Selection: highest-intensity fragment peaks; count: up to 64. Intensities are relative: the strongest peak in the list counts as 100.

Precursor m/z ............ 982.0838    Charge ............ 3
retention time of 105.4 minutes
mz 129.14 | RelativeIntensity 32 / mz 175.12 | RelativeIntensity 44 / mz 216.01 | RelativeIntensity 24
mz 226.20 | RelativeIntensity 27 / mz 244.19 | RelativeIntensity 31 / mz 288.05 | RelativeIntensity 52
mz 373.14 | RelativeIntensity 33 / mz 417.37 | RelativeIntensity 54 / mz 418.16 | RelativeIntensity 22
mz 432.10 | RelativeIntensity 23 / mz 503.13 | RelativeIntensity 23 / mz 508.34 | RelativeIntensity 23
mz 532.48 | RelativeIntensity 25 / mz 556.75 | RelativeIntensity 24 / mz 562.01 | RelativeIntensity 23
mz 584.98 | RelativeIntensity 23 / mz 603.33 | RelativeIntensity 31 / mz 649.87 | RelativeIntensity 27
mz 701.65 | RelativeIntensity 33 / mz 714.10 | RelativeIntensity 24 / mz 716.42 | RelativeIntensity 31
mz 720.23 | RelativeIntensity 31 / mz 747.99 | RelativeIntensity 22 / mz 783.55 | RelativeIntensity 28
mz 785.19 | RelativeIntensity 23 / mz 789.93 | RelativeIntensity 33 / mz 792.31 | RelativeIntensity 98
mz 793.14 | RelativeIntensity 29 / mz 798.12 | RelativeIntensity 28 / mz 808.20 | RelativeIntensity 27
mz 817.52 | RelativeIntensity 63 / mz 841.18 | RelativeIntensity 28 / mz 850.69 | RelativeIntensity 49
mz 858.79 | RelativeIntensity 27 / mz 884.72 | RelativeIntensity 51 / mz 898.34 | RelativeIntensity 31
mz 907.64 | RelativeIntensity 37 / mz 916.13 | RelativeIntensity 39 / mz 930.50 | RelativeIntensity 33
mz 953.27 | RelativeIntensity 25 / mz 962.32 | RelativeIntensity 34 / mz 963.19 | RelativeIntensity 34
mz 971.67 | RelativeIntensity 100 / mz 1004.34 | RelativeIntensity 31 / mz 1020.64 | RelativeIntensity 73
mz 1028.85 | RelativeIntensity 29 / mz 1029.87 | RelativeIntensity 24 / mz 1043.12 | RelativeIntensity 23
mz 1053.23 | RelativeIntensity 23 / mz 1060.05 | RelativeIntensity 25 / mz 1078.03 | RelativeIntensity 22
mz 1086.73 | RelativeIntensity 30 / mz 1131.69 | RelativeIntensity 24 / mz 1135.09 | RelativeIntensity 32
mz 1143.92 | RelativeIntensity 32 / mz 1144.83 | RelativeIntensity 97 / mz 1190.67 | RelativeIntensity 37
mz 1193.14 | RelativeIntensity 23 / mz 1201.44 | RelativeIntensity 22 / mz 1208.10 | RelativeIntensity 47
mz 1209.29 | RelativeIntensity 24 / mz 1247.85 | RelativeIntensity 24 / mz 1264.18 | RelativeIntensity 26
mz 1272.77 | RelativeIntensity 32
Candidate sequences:
1. TSNEENDDENDNS[Phospho]RNEALTLADEIR: 0.98
Elemental formula: C111H179N36O56P; Share of listed intensity explained: 31%; Backbone bonds with an ion: 13 of 24; Observed mass: 2943.230 Da
Ion assignments: y1 (175.12), y2 (288.05), y3 (417.37), y4 (532.48), y5 (603.33), y6 (716.42), y7 (817.52), y8 (930.50), y17++ (1020.64), y18++ (1078.03), b4 (432.10), b14++ (850.69), b15++ (907.64), y19-H3PO4++ (1086.73), y21-H3PO4++ (1208.10), y22-H3PO4++ (1272.77), b15-H3PO4++ (858.79)

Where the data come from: Species sampled: Saccharomyces cerevisiae. Proteins reduced/alkylated (TCEP, iodoacetamide), digested with LysC then trypsin, C18 desalted, phosphopeptides enriched with Ti(IV)-IMAC (flow-through kept for total protein); label-free LC-MS/MS on Orbitrap Fusion Lumos. The enzyme used for digestion was trypsin. The spectra were recorded on Orbitrap Fusion Lumos. Low-resolution MS/MS; allow 0.5 m/z on fragment masses.